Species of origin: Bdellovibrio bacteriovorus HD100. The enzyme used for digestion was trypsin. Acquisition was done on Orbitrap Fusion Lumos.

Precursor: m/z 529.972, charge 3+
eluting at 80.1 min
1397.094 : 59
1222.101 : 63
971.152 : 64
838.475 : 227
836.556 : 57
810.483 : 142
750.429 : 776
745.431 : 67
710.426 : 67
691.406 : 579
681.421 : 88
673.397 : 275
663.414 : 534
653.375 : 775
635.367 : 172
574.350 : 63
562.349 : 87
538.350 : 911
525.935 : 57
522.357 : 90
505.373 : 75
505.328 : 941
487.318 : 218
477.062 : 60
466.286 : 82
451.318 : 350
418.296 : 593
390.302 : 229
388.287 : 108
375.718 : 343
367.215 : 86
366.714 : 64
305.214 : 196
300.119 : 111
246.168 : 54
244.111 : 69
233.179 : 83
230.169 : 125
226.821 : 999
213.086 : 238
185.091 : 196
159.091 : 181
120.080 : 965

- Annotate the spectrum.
  y1 at 451.318; y2 at 538.350; y3 at 653.375; y4 at 750.429; y4 2+ at 375.718; b1 at 418.296; b2 at 505.328; b3 at 691.406; b4 at 838.475; y3-H2O at 635.367; y4-H2O 2+ at 366.714; b2-H2O at 487.318; b3-H2O at 673.397; a1 at 390.302; a3 at 663.414; a4 at 810.483; internal-PD-CO at 185.091; internal-PD at 213.086; internal-PDS at 300.119; imm. F at 120.080; imm. W at 159.091; intact tag at 305.214

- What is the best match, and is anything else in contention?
  [TMTpro]-ISWFPDSK[TMTpro] - very strong

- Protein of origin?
  TolB protein (Bd0632, Q6MQ52), residues 380 to 387.

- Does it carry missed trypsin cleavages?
  None present.